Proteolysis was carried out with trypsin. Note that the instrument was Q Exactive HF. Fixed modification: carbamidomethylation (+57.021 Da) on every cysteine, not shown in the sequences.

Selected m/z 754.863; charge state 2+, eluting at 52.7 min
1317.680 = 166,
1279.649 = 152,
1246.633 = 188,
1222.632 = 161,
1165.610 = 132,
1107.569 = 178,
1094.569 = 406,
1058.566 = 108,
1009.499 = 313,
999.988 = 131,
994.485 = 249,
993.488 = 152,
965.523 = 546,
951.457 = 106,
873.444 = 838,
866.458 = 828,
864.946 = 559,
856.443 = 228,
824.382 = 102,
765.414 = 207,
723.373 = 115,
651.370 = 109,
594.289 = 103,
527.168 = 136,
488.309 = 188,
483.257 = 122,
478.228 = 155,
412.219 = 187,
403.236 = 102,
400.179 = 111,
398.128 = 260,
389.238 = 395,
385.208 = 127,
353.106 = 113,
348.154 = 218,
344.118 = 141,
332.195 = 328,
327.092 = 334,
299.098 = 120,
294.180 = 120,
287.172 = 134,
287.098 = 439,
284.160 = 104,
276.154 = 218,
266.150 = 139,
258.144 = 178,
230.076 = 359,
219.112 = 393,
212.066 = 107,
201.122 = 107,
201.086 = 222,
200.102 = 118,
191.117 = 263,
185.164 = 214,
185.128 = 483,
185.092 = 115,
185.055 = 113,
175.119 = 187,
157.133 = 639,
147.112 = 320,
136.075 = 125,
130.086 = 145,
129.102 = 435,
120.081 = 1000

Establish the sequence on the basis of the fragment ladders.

The 2+ precursor ion, m/z 754.863, has neutral mass 1507.711 Da.

Series: y; read from: C-terminus; start: water plus a proton (19.018):
y1 147.112: +128.094 = K
y2 276.154: +129.042 = E
y3 389.238: +113.084 = L/I
y4 488.309: +99.071 = V
y5 651.370: +163.061 = Y
y6 765.414: +114.044 = N
y7 866.458: +101.044 = T
y8 965.523: +99.065 = V
y9 1094.569: +129.046 = E
y10 1165.610: +71.041 = A
y11 1222.632: +57.022 = G
y12 1279.649: +57.017 = G
From the last y ion up to MH+: 229.07 = possibly D + N (order not shown)

The b ions, taken from the N-terminus, build up from a proton (1.007):
b2 230.076: +229.069 = possibly D + N (order not shown)
b3 287.098: +57.022 = G
b4 344.118: +57.020 = G

Reading, N- to C-terminus: {229.069}GGAEVTNYVLEK (unresolved stretches are given as masses). Each L may be isoleucine.

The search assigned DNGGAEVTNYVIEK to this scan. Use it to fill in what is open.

229.069 = DN (calculated 229.070)
Calculated mass 1507.715 Da; observed 1507.711 Da.

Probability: 99%
Marked peaks: 129.10: y1-H2O, 130.09: y1-NH3, 136.08: Y immonium, 147.11: y1, 212.07: b2-H2O, 230.08: b2, 258.14: y2-H2O, 276.15: y2, 287.10: b3, 327.09: b4-NH3, 344.12: b4, 389.24: y3, 398.13: b5-NH3, 478.23: internal-VTNY, 488.31: y4, 527.17: b6-NH3, 651.37: y5, 765.41: y6, 866.46: y7, 965.52: y8, 1094.57: y9, 1165.61: y10, 1222.63: y11, 1279.65: y12
Further peaks fit a co-eluting peptide: ALFAEPSVQASTGKPPQQEFK, 3+, precursor 754.06. Ions: 185.13: b2, 294.18: y2, 332.20: b3, 403.24: b4, 873.44: y7, 1058.57: y9, 1246.63: y11, 1317.68: y12